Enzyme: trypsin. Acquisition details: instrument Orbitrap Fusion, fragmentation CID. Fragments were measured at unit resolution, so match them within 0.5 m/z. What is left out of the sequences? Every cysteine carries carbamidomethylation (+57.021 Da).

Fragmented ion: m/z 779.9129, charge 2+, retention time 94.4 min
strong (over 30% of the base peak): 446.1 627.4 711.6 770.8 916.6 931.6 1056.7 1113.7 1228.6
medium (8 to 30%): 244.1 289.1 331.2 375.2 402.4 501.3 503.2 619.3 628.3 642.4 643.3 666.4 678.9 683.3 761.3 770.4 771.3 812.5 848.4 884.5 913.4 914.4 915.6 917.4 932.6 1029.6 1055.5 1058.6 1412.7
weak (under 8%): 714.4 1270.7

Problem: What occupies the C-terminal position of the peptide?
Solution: Lysine, symbol K.

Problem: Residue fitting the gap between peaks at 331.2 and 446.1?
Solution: Observed difference: 114.9. Matching residue: aspartate (D). Residue mass: 115.0.

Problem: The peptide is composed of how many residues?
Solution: Its length is 15 residues.

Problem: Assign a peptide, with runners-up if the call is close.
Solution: MAQDGPFTPIVLAAK, 99%

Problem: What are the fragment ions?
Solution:
* 289.1 = y(3)
* 331.2 = b(3)
* 402.4 = y(4)
* 446.1 = b(4)
* 501.3 = y(5)
* 503.2 = b(5)
* 678.9 = y(13)++
* 711.6 = y(7)
* 714.4 = y(14)++
* 770.8 = parent-H2O++
* 812.5 = y(8)
* 848.4 = b(8)
* 1056.7 = y(10)
* 1058.6 = b(10)
* 1113.7 = y(11)
* 1228.6 = y(12)
* 1270.7 = b(12)
* 1412.7 = b(14)